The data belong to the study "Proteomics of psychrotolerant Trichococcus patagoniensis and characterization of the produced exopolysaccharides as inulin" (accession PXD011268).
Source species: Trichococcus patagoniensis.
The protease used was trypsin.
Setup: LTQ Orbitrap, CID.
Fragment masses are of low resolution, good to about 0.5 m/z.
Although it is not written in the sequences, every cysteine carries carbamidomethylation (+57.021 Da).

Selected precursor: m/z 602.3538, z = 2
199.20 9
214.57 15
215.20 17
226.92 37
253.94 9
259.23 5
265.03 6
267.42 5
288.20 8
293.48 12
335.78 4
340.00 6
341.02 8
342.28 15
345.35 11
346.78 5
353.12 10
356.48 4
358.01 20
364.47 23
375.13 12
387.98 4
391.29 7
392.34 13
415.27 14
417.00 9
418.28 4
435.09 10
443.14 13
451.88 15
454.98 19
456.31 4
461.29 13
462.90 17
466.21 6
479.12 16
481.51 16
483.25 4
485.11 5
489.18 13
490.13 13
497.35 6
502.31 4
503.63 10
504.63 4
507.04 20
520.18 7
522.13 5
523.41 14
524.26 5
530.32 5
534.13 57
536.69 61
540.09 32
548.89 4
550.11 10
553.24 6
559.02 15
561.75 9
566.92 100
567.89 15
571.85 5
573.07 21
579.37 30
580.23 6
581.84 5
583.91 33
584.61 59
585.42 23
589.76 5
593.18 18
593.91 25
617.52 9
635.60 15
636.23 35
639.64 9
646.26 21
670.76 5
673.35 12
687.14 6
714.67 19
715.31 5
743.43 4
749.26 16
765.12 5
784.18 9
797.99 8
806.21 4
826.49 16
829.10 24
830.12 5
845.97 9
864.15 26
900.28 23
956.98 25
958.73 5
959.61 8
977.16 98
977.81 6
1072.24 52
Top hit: LLLDIFNKDL (prob. 99%)
Calculated mass: 1202.6911 Da
Share of listed intensity explained: 28%
Backbone bonds with an ion: 7 of 9
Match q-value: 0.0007
Protein: CBS domain protein (C8U37_10582, A0A2T5IMZ3)
Neutral mass: 1202.693 Da
Order not fixed by the main ion series: K8-D9
Annotated peaks:
226.92 → b2
340.00 → b3
375.13 → y3 or y6++
454.98 → b4
489.18 → y4 or y8++
536.69 → b9++ or y9-H2O++
550.11 → b5-H2O
593.18 → prec-H2O++
636.23 → y5
687.14 → a6
715.31 → b6
749.26 → y6
829.10 → b7
830.12 → b7 13C
864.15 → y7
977.16 → y8
1072.24 → b9